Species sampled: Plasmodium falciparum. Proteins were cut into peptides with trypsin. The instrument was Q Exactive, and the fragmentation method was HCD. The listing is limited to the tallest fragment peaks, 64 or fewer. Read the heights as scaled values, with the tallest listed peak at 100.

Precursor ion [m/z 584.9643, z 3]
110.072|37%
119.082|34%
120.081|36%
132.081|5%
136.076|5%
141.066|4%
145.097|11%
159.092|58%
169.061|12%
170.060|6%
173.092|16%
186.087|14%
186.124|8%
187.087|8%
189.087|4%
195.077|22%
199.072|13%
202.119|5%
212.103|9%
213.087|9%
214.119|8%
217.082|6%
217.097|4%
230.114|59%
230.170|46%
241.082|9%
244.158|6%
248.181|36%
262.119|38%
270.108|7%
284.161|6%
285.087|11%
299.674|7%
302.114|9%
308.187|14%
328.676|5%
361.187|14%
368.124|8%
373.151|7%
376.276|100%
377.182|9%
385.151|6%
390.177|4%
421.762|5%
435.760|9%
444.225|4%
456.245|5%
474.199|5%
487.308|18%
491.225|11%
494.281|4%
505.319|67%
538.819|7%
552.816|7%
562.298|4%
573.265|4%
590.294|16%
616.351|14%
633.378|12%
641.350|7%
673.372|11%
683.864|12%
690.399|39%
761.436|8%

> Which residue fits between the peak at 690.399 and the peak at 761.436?
Gap 71.037: alanine (A), residue mass 71.037.

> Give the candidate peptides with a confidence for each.
TQFNVWDTAGQEK[+229.1629] (99%)

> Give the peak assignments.
y1 376.276 | y2 505.319 | y3 633.378 | y4 690.399 | y5 761.436 | b2 230.114 | b3 377.182 | b4 491.225 | b5 590.294 | y2-H2O 487.308 | y2-H2O 2+ 244.158 | y3-NH3 616.351 | y3-H2O 2+ 308.187 | y4-NH3 673.372 | b2-H2O 212.103 | b2-NH3 213.087 | b4-NH3 474.199 | b5-NH3 573.265 | a2 202.119 | a5 562.298 | internal TA-CO 145.097 | internal TA 173.092 | internal GQ 186.087 | internal NV-CO 186.124 | internal DT-CO 189.087 | internal DT-H2O 199.072 | internal NV 214.119 | internal DT 217.082 | internal FN 262.119 | internal WD 302.114 | internal FNV 361.187 | internal QFN 390.177 | imm. F 120.081 | imm. W 159.092 | whole tag 230.170